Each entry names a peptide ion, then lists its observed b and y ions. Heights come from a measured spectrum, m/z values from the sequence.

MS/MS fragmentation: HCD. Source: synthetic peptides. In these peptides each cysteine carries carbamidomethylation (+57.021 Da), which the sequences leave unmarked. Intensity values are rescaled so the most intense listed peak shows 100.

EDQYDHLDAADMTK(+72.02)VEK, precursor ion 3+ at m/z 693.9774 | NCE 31
ion 1505.585: 3 b13
ion 1429.699: 1 y12
ion 1404.537: 1 b12
ion 1292.640: 5 y11
ion 1273.497: 10 b11
ion 1179.556: 19 y10
ion 1158.470: 5 b10
ion 1087.433: 14 b9
ion 1064.529: 14 y9
ion 1016.396: 5 b8
ion 993.492: 33 y8
ion 975.941: 4 y16²⁺
ion 922.455: 90 y7
ion 918.428: 4 y15²⁺
ion 901.369: 12 b7
ion 854.398: 8 y14²⁺
ion 807.428: 55 y6
ion 788.285: 4 b6
ion 772.867: 10 y13²⁺
ion 715.353: 37 y12²⁺
ion 676.388: 100 y5
ion 651.226: 1 b5
ion 590.282: 1 y10²⁺
ion 575.340: 43 y4
ion 544.220: 3 b9²⁺
ion 536.199: 1 b4
ion 532.768: 1 y9²⁺
ion 508.701: 3 b8²⁺
ion 497.250: 1 y8²⁺
ion 461.731: 1 y7²⁺
ion 404.218: 14 y6²⁺
ion 394.646: 1 b6²⁺
ion 375.224: 38 y3
ion 373.135: 12 b3
ion 338.697: 7 y5²⁺
ion 276.155: 33 y2
ion 245.077: 24 b2
ion 147.113: 80 y1

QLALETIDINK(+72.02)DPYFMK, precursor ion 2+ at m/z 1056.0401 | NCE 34
ion 1798.893: 3 y14
ion 1685.809: 7 y13
ion 1556.766: 11 y12
ion 1455.719: 5 y11
ion 1342.635: 20 y10
ion 1227.608: 9 y9
ion 1114.524: 16 y8
ion 1000.481: 6 y7
ion 884.472: 3 b8
ion 800.365: 11 y6
ion 685.338: 100 y5
ion 656.361: 6 b6
ion 588.285: 6 y4
ion 555.314: 3 b5
ion 426.271: 4 b4
ion 425.222: 17 y3
ion 313.187: 43 b3
ion 278.153: 10 y2
ion 242.150: 34 b2
ion 147.113: 9 y1

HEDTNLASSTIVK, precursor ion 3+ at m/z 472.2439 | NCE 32
ion 1056.459: 2 b10
ion 818.498: 4 y8
ion 781.348: 17 b7
ion 710.310: 49 b6
ion 705.414: 53 y7
ion 639.333: 10 y12²⁺
ion 634.377: 86 y6
ion 597.226: 100 b5
ion 547.345: 23 y5
ion 483.183: 27 b4
ion 478.209: 3 b9²⁺
ion 460.313: 22 y4
ion 382.136: 14 b3
ion 359.265: 14 y3
ion 353.211: 3 y7²⁺
ion 317.692: 3 y6²⁺
ion 267.109: 14 b2
ion 246.181: 26 y2
ion 147.113: 92 y1

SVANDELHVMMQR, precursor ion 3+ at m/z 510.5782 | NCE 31
ion 1272.582: 1 y10
ion 1158.539: 7 y9
ion 1043.512: 3 y8
ion 914.470: 15 y7
ion 801.386: 53 y6
ion 721.848: 1 y12²⁺
ion 672.313: 100 y11²⁺
ion 664.327: 46 y5
ion 636.795: 26 y10²⁺
ion 579.773: 7 y9²⁺
ion 565.258: 50 y4
ion 522.260: 23 y8²⁺
ion 483.238: 3 b9²⁺
ion 457.739: 2 y7²⁺
ion 434.218: 15 y3
ion 401.197: 29 y6²⁺
ion 372.188: 14 b4
ion 303.178: 15 y2
ion 258.145: 8 b3
ion 187.108: 64 b2
ion 175.119: 51 y1

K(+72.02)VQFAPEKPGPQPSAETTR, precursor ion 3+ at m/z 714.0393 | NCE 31
ion 1494.755: 2 y14
ion 1397.702: 1 y13
ion 1268.659: 2 y12
ion 1140.564: 78 y11
ion 1043.512: 9 y10
ion 986.490: 4 y9
ion 970.497: 2 y18²⁺
ion 920.963: 32 y17²⁺
ion 889.437: 1 y8
ion 882.452: 1 b16²⁺
ion 856.934: 34 y16²⁺
ion 783.400: 40 y15²⁺
ion 761.379: 25 y7
ion 747.881: 100 y14²⁺
ion 699.355: 2 y13²⁺
ion 690.370: 2 b12²⁺
ion 664.326: 2 y6
ion 646.356: 10 b5
ion 634.833: 20 y12²⁺
ion 577.294: 3 y5
ion 575.319: 12 b4
ion 570.786: 25 y11²⁺
ion 522.259: 5 y10²⁺
ion 506.257: 5 y4
ion 500.777: 1 b8²⁺
ion 493.749: 1 y9²⁺
ion 428.250: 42 b3
ion 381.193: 3 y7²⁺
ion 377.214: 7 y3
ion 300.192: 55 b2
ion 276.167: 2 y2
ion 189.111: 1 y3²⁺
ion 175.119: 13 y1

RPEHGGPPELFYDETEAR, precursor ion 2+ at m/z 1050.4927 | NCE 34
ion 1495.696: 57 b13
ion 1143.532: 25 y9
ion 957.454: 46 b9
ion 605.289: 69 y5
ion 476.246: 41 y4
ion 254.161: 44 b2
ion 246.156: 74 y2
ion 175.119: 100 y1

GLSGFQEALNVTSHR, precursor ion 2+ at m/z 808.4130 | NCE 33
ion 1445.713: 15 y13
ion 1358.681: 14 y12
ion 1301.660: 14 y11
ion 1154.591: 70 y10
ion 1026.533: 100 y9
ion 897.490: 81 y8
ion 826.453: 59 y7
ion 790.373: 7 b8
ion 723.360: 9 y13²⁺
ion 713.369: 62 y6
ion 679.844: 8 y12²⁺
ion 651.333: 8 y11²⁺
ion 599.326: 21 y5
ion 590.293: 3 b6
ion 577.799: 5 y10²⁺
ion 500.258: 50 y4
ion 462.235: 8 b5
ion 399.210: 36 y3
ion 315.166: 6 b4
ion 312.178: 14 y2
ion 258.145: 9 b3
ion 175.119: 35 y1
ion 171.113: 17 b2

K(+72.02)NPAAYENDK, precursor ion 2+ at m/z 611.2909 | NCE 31
ion 1021.458: 8 y9
ion 907.416: 100 y8
ion 810.363: 15 y7
ion 739.326: 23 y6
ion 668.289: 20 y5
ion 554.293: 7 b5
ion 483.256: 6 b4
ion 454.211: 29 y8²⁺
ion 376.183: 13 y3
ion 370.167: 1 y6²⁺
ion 315.166: 60 b2
ion 147.113: 16 y1

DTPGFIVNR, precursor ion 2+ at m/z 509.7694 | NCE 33
ion 802.457: 65 y7
ion 705.404: 100 y6
ion 648.383: 42 y5
ion 518.225: 1 b5
ion 501.314: 40 y4
ion 401.732: 69 y7²⁺
ion 388.230: 31 y3
ion 371.156: 1 b4
ion 324.695: 1 y5²⁺
ion 289.162: 8 y2
ion 217.082: 8 b2
ion 175.119: 9 y1

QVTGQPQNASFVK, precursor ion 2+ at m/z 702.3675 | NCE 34
ion 1275.669: 1 y12
ion 1257.622: 1 b12
ion 1176.601: 33 y11
ion 1075.553: 14 y10
ion 1018.532: 2 y9
ion 1011.485: 1 b10
ion 924.453: 1 b9
ion 890.473: 100 y8
ion 793.420: 4 y7
ion 739.373: 1 b7
ion 665.362: 13 y6
ion 638.338: 1 y12²⁺
ion 551.319: 8 y5
ion 514.262: 12 b5
ion 480.282: 13 y4
ion 445.740: 10 y8²⁺
ion 393.250: 6 y3
ion 386.203: 8 b4
ion 329.182: 7 b3
ion 246.181: 8 y2
ion 228.134: 21 b2
ion 147.113: 17 y1